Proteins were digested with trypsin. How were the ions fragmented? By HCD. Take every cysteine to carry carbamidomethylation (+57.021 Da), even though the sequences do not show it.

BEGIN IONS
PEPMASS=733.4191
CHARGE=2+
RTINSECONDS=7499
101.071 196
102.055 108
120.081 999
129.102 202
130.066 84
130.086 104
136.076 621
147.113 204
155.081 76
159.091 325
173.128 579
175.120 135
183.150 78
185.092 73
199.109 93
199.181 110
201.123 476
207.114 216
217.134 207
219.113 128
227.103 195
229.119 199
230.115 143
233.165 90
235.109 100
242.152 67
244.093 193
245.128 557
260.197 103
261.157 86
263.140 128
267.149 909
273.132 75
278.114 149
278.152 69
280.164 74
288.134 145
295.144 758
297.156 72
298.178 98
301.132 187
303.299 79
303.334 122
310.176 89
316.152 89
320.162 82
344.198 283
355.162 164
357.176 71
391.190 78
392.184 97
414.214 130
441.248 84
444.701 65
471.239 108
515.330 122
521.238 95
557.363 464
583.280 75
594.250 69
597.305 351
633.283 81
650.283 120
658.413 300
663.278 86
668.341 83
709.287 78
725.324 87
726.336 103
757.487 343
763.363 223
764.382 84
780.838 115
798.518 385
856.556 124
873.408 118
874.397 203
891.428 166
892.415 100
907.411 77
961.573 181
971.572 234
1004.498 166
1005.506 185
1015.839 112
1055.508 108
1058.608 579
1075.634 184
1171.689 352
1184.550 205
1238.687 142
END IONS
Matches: {"FFLSDVVTPSLIK": 0.99}
Molecular formula: C71H112N14O19 | Mass error: +0.6 ppm | Share of listed intensity explained: 34% | Cleavages seen: 9 of 12 | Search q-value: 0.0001
Fragment ions:
* 120.081 = imm. F
* 129.102 = y1-H2O
* 130.086 = y1-NH3
* 147.113 = y1
* 260.197 = y2
* 267.149 = a2
* 280.164 = VTP-H2O internal
* 295.144 = b2
* 298.178 = VTP internal
* 316.152 = LSD internal
* 557.363 = y5
* 658.413 = y6
* 757.487 = y7
* 856.556 = y8
* 971.572 = y9
* 1058.608 = y10
* 1171.689 = y11
Apparently also in the isolation window: DIYNYGLIILNR/2 at m/z 733.91, with y1 175.120, b2 229.119, b3 392.184, y4 515.330, y7 798.518, y10 1238.687